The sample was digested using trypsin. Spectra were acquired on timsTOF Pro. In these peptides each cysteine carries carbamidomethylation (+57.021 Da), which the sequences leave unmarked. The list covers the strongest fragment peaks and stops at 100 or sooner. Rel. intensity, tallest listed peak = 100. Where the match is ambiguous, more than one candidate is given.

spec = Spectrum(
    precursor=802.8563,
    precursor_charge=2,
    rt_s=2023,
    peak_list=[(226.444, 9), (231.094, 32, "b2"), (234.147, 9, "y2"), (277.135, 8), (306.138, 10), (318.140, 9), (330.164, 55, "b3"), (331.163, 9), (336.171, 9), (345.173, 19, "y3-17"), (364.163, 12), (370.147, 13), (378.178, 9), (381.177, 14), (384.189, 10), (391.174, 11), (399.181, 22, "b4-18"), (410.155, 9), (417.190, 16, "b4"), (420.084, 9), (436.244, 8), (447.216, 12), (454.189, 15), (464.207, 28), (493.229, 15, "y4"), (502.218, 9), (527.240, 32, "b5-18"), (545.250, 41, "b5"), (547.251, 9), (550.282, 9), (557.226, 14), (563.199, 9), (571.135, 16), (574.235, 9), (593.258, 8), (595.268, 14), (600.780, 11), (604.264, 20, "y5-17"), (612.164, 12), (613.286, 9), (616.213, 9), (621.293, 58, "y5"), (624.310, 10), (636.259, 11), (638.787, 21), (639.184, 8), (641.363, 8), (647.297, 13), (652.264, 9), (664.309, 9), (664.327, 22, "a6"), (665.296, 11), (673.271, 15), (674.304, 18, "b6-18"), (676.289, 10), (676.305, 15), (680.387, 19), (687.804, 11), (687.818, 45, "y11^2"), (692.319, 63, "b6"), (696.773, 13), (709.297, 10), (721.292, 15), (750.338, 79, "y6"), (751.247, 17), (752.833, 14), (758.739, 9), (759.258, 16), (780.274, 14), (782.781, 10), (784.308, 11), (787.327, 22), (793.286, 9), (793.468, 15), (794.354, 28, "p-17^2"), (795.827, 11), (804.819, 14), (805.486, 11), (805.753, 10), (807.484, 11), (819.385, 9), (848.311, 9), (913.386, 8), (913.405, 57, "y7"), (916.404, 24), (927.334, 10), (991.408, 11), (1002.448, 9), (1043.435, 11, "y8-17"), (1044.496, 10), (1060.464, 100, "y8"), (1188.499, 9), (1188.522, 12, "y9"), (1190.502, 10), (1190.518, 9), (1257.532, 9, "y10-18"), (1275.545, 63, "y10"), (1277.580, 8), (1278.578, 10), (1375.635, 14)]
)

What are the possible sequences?
TEVSQFYEQMQSK
Certainty: 99%

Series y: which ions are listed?
y2, y4, y5, y6, y7, y8, y9, y10 and y11.

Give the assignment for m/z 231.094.
That peak, m/z 231.094, is b2: the first 2 residues (TE), charge 1+.

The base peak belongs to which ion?
That peak, m/z 1060.464, is y8: the last 8 residues (FYEQMQSK), charge 1+.

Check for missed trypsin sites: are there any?
Zero.